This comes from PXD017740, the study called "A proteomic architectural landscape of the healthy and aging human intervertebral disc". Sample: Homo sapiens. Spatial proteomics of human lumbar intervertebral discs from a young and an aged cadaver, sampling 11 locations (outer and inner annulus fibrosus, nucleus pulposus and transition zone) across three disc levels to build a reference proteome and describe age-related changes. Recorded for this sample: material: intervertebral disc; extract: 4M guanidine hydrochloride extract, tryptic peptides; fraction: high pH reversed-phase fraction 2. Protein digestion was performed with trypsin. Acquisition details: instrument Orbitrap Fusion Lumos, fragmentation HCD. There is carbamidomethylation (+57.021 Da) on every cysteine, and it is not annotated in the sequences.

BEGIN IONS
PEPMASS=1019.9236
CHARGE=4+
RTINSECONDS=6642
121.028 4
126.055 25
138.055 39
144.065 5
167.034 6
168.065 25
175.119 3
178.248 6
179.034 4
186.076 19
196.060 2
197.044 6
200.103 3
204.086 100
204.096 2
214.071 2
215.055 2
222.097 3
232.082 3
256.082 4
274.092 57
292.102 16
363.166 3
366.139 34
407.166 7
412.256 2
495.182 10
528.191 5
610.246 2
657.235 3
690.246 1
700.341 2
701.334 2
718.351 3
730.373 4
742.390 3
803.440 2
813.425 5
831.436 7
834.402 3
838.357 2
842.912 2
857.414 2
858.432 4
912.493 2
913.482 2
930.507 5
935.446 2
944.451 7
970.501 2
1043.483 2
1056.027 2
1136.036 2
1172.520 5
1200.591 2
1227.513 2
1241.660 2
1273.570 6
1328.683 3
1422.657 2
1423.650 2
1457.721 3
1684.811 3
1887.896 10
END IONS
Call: unknown
Measured neutral mass: 4075.665 Da